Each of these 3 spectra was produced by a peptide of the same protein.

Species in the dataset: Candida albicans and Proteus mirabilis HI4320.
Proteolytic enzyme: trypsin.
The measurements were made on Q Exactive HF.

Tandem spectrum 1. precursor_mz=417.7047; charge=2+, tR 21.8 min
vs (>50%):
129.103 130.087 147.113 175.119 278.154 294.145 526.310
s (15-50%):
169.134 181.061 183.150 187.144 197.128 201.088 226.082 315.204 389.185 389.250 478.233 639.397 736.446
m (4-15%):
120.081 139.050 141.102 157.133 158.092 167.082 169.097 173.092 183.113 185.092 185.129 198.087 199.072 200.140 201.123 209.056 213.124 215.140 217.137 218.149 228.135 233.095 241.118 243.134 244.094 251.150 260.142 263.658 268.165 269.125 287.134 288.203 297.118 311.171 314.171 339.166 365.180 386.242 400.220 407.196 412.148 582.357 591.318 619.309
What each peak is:
- 147.11: y1 +K
- 278.15: y2 +M
- 407.20: y3 +E
- 478.23: y4 +A
- 591.32: y5 +L
- 244.09: b2 +EN
- 129.10: y1-H2O
- 130.09: y1-NH3
- 260.14: y2-H2O
- 389.19: y3-H2O
- 226.08: b2-H2O
- 339.17: b3-H2O
- 314.17: internal-LAE
Possible sequences: {"ENLAEMK": "99%"}
Likely co-fragmented peptide: VPLHTLR [z=2] - y1 175.12, b2 197.13, y2 288.20, y3 389.25, y4 526.31, y5 639.40, y6 736.45

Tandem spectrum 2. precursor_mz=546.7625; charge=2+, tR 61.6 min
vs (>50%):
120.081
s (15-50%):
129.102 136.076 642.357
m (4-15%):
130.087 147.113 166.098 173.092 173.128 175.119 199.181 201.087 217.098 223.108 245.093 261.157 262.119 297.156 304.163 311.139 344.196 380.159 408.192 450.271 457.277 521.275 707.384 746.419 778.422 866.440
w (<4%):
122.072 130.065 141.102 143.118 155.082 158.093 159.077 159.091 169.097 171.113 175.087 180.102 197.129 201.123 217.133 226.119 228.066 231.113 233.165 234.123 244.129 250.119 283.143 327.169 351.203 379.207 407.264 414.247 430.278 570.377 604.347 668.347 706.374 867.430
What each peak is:
- 147.11: y1 +K
- 261.16: y2 +N
- 408.19: y3 +M(+15.99)
- 521.28: y4 +I
- 668.35: y5 +F
- 262.12: b2 +FN
- 129.10: y1-H2O
- 130.09: y1-NH3
- 244.13: y2-NH3
- 344.20: y3-CH4SO
- 457.28: y4-CH4SO
- 604.35: y5-CH4SO
- 245.09: b2-NH3
- 234.12: a2
- 283.14: internal-YF-CO
- 311.14: internal-YF
- 120.08: immonium F
- 136.08: immonium Y
Possible sequences: {"FNYFIM(+15.99)NK": "99%"}
Likely co-fragmented peptide: RGTVIDHIPAQVGFK [z=3] - y3 351.20, b4 414.25, y4 450.27, b6 642.36, y7 746.42

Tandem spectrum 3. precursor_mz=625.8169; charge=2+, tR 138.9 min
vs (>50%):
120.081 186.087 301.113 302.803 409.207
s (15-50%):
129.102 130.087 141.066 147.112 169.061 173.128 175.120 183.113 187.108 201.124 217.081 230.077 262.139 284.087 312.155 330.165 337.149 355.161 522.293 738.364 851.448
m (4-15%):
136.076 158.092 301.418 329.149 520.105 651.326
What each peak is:
- 147.11: y1 +K
- 262.14: y2 +D
- 409.21: y3 +F
- 522.29: y4 +L
- 738.36: y6 +SE
- 851.45: y7 +L
- 186.09: b2 +AN
- 301.11: b3 +D
- 129.10: y1-H2O
- 130.09: y1-NH3
- 169.06: b2-NH3
- 284.09: b3-NH3
- 158.09: a2
- 173.13: internal-LS-CO
- 183.11: internal-LS-H2O
- 201.12: internal-LS
- 217.08: internal-SE
- 230.08: internal-ND
- 312.16: internal-LSE-H2O
- 330.17: internal-LSE
- 120.08: immonium F
Possible sequences: {"ANDVLSELFDK": "99%"}

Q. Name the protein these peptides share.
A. Phosphoribosylaminoimidazole-succinocarboxamide synthase (purC, B4EY76, Proteus mirabilis).

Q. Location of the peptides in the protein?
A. FNYFIMNK (53-60), ENLAEMK (146-152), ANDVLSELFDK (158-168).

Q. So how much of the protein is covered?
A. 26 of 237 residues, which is 11%.